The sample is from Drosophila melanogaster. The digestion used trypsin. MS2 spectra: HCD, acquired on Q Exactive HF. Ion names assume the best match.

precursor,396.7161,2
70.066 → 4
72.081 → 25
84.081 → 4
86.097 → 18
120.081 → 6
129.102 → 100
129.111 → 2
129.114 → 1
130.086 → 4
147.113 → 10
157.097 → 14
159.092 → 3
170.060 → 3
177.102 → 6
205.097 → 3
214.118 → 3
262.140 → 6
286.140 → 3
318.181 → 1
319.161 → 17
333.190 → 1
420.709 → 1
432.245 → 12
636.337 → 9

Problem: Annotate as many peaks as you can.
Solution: y1 +K (147.11); y2 +D (262.14); y3 +G (319.16); y4 +I (432.25); y6 +GF (636.34); b2 +GV (157.10); b3 +G (214.12); y1-NH3 (130.09); a2 (129.10); int GF-CO (177.10); int GF (205.10); int IGD (286.14); int GFI (318.18); V immonium (72.08); K-NH3 immonium (84.08); L/I immonium (86.10); F immonium (120.08)

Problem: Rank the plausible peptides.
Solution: GVGFIGDK (prob. 0.99)

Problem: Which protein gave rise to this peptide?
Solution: Large ribosomal subunit protein uL14m (mRpL14, Q9W4Z2), residues 73 to 80.

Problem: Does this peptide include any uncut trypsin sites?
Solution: There are none.